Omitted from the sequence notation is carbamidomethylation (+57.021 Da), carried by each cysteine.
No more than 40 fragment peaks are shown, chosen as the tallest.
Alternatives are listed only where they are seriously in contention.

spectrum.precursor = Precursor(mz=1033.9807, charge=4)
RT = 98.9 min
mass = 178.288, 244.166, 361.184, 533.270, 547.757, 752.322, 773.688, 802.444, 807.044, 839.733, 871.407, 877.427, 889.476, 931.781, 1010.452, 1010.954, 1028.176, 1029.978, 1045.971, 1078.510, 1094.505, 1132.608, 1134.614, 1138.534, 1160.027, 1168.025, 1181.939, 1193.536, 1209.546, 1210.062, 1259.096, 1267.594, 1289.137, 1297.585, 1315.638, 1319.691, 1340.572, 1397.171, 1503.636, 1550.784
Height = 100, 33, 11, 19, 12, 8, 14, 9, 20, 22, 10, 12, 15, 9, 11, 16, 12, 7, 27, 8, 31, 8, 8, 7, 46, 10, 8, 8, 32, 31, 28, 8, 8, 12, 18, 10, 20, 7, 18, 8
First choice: TYLNGDHVTHPDFMLYDALDVVLYMDPM(ox)CLDAFPK
Confidence in the match: 0.85
Modifications: oxidation on M28 | Explained intensity: 50% | Source protein: Glutathione S-transferase class-mu 26 kDa isozyme (P08515) | Residues: 141-175
Annotation: y2 = 244.166, y9(2+) = 547.757, y12(2+) = 752.322, b20(3+) = 773.688, b22(3+) = 839.733, b15(2+) = 871.407, b23(3+) = 877.427, b24(3+) = 931.781, b17(2+) = 1010.452, b17(2+) iso1 = 1010.954, b18(2+) = 1045.971, y9 = 1094.505, b10 = 1138.534, b20(2+) = 1160.027, b22(2+) = 1259.096, b23(2+) = 1315.638, y11 = 1340.572, b24(2+) = 1397.171, y12 = 1503.636

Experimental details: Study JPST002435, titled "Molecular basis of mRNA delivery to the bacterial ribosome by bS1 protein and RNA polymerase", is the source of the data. The analysed material came from Escherichia coli. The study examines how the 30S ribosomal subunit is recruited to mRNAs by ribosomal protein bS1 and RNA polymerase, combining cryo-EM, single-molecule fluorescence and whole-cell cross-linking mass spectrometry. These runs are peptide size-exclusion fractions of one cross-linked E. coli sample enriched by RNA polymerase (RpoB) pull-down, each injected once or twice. Recorded for this sample: fraction: peptide SEC fraction 7. Digestion protease: trypsin. The mass spectrometer used was Orbitrap Fusion Lumos, with HCD as the fragmentation method.